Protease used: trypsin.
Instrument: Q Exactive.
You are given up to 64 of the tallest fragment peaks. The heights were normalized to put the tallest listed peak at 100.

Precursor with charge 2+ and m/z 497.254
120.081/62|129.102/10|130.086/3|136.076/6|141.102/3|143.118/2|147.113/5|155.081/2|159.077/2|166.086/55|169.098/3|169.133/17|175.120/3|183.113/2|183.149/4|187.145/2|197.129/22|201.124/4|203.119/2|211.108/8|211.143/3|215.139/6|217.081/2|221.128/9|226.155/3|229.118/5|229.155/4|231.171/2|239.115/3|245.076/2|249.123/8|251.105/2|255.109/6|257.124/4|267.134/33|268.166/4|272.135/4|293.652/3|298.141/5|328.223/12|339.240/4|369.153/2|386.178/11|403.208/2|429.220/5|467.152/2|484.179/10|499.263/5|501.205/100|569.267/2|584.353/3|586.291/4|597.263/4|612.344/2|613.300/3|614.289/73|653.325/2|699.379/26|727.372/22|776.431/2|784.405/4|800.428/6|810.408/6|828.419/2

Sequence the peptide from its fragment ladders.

Neutral precursor mass: 992.493 Da, from m/z 497.254 at charge 2+.

The b ions, taken from the N-terminus, build up from a proton (1.007):
b2 272.135: +271.128 = possibly D + R
b3 386.178: +114.043 = N
b4 501.205: +115.027 = D
b5 614.289: +113.084 = L/I
b6 727.372: +113.083 = L/I
b7 828.419: +101.047 = T
Difference between MH+ less water and the last b ion: 147.07 = F

Reading, N- to C-terminus: [gap 271.128]NDLLTF (unresolved stretches are given as masses). L is written for L/I.

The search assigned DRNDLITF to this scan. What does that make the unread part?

The gap of 271.128 is DR, calculated 271.128.
Peptide mass: 992.493 Da (calculated).

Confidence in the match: 99%
Ions assigned: 166.09 (y1); 267.13 (y2); 272.14 (b2); 386.18 (b3); 501.21 (b4); 251.11 (b4 2+); 614.29 (b5); 727.37 (b6); 828.42 (b7); 249.12 (y2-H2O); 255.11 (b2-NH3); 369.15 (b3-NH3); 484.18 (b4-NH3); 597.26 (b5-NH3); 810.41 (b7-H2O); 586.29 (a5); 699.38 (a6); 800.43 (a7); 187.15 (int(IT-CO)); 197.13 (int(IT-H2O)); 201.12 (int(DL-CO)); 215.14 (int(IT)); 229.12 (int(DL)); 328.22 (int(LIT)); 499.26 (int(RNDL)); 120.08 (F immonium)